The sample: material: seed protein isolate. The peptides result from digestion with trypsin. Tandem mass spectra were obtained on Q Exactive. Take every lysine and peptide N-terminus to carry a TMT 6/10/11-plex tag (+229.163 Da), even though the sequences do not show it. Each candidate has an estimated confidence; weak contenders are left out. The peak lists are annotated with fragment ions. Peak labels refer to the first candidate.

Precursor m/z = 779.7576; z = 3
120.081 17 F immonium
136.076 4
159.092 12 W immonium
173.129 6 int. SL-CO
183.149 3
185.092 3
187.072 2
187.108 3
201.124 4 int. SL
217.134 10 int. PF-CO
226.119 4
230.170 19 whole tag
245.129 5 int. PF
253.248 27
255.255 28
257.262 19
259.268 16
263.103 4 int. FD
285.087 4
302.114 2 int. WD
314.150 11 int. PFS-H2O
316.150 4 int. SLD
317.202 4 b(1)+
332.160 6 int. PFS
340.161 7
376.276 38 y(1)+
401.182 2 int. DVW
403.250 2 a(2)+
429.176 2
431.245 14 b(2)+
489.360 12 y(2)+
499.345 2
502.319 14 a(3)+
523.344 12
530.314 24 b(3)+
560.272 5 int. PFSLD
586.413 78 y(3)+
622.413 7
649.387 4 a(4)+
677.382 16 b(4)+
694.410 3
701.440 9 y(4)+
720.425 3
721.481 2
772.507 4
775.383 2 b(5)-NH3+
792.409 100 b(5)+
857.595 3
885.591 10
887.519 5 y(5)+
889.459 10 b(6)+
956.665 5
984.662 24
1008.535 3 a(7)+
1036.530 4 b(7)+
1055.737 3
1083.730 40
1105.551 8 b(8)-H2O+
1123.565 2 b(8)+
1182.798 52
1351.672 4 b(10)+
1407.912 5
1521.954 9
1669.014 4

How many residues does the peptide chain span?
Peptide length = 16 residues.

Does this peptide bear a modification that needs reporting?
No, none.

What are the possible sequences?
  SNVFDPFSLDVWDPLK	0.99
Probable second peptide in the scan: KGQLVVVPQNFVVAEQAGEEEGLEYVVFK [z=5] - y(2)+ at 523.344, y(3)+ at 622.413, y(4)+ at 721.481, b(3)+ at 772.507, b(4)+ at 885.591, b(5)+ at 984.662, b(6)+ at 1083.730, b(7)+ at 1182.798, b(9)+ at 1407.912, b(10)+ at 1521.954, b(11)+ at 1669.014